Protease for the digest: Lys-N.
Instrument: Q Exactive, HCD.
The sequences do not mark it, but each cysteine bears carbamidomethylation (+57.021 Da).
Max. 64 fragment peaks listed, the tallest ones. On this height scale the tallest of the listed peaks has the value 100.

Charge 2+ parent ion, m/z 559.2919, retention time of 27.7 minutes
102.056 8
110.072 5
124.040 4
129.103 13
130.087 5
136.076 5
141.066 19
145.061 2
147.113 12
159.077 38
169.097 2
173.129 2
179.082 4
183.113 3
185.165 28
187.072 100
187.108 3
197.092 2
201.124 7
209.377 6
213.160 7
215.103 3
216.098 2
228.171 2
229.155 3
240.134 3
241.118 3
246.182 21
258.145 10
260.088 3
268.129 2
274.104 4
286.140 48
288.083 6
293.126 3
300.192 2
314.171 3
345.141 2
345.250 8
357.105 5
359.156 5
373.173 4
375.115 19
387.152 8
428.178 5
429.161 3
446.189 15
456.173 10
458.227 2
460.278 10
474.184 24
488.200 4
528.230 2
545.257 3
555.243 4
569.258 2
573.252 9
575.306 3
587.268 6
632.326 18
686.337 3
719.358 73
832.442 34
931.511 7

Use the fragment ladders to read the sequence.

The 2+ precursor at m/z 559.2919 corresponds to a neutral mass of 1116.569 Da.

We read the y series from the C-terminus, starting from water plus a proton (19.018):
y1 147.113: +128.095 = K
y2 246.182: +99.069 = V
y3 345.250: +99.068 = V
y4 460.278: +115.028 = D
y5 575.306: +115.028 = D
y6 632.326: +57.020 = G
y7 719.358: +87.032 = S
y8 832.442: +113.084 = L/I
y9 931.511: +99.069 = V
Last y ion to whole peptide (MH+): 186.07 = maybe W, or A + D, or E + G; order not shown

b ions read from the N-terminal end; the starting point is a proton (1.007):
b 187.072: +186.065 = maybe W, or A + D, or E + G; order not shown
b 286.140: +99.068 = V

From these steps alone: [186.065 Da]VLSGDDVVK. Each L may be isoleucine.

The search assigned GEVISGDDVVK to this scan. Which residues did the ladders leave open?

186.065 Da is GE, whose residues add up to 186.064.
Whole peptide: calculated 1116.566 Da, measured 1116.569.

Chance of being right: 0.99
What each peak is:
y1: 147.113
y2: 246.182
y3: 345.250
y4: 460.278
y5: 575.306
y6: 632.326
y7: 719.358
y8: 832.442
y9: 931.511
b2: 187.072
b3: 286.140
y1-H2O: 129.103
y1-NH3: 130.087
y2-H2O: 228.171
y2-NH3: 229.155
b3-H2O: 268.129
a2: 159.077
a3: 258.145
int(SG): 145.061
int(IS-CO): 173.129
int(IS-H2O): 183.113
int(VI-CO): 185.165
int(DV-CO): 187.108
int(IS): 201.124
int(VI): 213.160
int(DV): 215.103
int(SGD): 260.088
int(GDD): 288.083
int(VIS): 300.192
int(DVV): 314.171
int(ISGD): 373.173
int(SGDD): 375.115
int(GDDV): 387.152
Imm-E: 102.056